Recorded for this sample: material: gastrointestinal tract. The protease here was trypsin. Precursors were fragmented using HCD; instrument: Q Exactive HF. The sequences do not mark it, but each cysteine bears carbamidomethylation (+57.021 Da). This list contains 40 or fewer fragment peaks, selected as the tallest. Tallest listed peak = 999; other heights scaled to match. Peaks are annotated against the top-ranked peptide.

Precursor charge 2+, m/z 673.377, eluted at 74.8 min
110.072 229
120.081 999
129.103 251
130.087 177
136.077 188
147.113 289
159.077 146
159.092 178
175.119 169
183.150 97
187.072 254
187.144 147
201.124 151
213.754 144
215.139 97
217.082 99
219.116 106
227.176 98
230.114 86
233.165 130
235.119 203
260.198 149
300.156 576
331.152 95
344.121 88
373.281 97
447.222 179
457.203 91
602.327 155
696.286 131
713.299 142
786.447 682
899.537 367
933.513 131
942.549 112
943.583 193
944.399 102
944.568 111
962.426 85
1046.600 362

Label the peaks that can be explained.
y1	175.12
y5	602.33
y7	786.45
y8	899.54
y9	1046.60
b2	187.07
b3	300.16
b4	447.22
a2	159.08
internal IL	227.18
immonium F	120.08

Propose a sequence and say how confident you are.
- DALFILAENALR | 99%

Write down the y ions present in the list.
y1, y5, y7, y8 and y9.